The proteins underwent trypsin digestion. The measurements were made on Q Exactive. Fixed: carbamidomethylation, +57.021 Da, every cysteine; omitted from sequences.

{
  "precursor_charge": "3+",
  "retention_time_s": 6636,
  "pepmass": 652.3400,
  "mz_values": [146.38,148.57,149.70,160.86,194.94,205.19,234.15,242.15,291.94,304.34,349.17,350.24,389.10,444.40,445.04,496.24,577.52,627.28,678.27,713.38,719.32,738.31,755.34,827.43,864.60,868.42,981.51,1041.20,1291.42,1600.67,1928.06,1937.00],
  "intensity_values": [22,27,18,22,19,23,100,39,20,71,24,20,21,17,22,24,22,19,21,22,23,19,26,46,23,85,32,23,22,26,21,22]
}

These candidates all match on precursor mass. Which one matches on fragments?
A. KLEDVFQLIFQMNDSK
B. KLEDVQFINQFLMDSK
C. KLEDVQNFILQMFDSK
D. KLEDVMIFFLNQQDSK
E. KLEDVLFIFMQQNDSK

Option C: KLEDVQNFILQMFDSK.

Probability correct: 99%
Explained peaks: 234.15 is y2, 349.17 is y3, 496.24 is y4, 627.28 is y5, 755.34 is y6, 868.42 is y7, 981.51 is y8, 713.38 is b6, 827.43 is b7, 738.31 is y6-NH3, 242.15 is LQ internal